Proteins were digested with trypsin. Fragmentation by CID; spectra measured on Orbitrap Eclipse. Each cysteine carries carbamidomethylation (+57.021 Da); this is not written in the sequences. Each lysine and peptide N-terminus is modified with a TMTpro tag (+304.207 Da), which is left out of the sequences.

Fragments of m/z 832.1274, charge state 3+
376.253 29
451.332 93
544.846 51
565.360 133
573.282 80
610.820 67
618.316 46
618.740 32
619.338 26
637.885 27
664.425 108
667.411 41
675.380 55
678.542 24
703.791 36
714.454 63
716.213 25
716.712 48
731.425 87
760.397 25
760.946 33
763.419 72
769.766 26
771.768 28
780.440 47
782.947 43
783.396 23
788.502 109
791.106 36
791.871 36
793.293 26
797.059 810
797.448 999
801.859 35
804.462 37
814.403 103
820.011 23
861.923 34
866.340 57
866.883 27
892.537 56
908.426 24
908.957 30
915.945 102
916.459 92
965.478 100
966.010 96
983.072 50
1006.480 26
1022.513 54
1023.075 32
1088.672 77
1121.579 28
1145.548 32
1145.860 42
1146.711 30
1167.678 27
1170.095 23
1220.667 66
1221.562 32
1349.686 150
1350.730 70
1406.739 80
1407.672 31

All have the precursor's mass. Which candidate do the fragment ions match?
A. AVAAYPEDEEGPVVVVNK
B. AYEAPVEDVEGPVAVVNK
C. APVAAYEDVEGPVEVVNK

Option: C; peptide: APVAAYEDVEGPVEVVNK. For the b and y ions, the match counts are 6 for A, 6 for B and 13 for C.

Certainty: 99%
Peak identities: 376.25 b1 | 451.33 y1 | 544.85 y7(2+) | 565.36 y2 | 637.89 y9(2+) | 664.43 y3 | 714.45 b5 | 892.54 y5 | 1088.67 y7 | 1121.58 b8 | 1220.67 b9 | 1349.69 b10 | 1406.74 b11